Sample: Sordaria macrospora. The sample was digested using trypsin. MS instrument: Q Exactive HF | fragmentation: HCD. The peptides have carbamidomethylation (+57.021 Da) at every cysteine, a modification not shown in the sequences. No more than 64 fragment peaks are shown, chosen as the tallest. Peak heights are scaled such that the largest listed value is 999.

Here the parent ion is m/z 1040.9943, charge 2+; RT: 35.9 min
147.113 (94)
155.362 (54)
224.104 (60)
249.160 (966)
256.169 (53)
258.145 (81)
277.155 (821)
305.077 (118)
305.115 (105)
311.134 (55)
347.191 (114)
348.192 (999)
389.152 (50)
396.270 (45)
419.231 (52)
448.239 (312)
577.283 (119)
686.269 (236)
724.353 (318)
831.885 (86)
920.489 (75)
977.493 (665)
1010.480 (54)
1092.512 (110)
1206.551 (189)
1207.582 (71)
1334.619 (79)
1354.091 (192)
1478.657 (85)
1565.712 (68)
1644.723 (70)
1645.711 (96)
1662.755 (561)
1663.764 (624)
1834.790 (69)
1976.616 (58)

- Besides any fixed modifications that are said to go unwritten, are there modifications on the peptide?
  No modifications to list.

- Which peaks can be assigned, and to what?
  147.113 is y1+ | 249.160 is a2+ | 258.145 is y2-H2O+ | 277.155 is b2+ | 347.191 is y3+ | 348.192 is b3+ | 419.231 is b4+ | 448.239 is y4+ | 577.283 is y5+ | 724.353 is y6+ | 831.885 is y16++ | 920.489 is y8+ | 977.493 is y9+ | 1092.512 is y10+ | 1206.551 is y11+ | 1334.619 is y12+ | 1478.657 is y14+ | 1565.712 is y15+ | 1644.723 is y16-H2O+ | 1645.711 is y16-NH3+ | 1662.755 is y16+ | 1663.764 is y16+ isotope

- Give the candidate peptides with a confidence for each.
  YIAAPSGSQNDGPVFETAEK
P(correct): 99%
Alternative assignments: none

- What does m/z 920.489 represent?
  That's y8+ at m/z 920.489, in other words the last 8 residues (PVFETAEK), charge 1+.

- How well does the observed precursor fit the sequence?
  Computed m/z 1040.9947, giving -0.4 ppm error.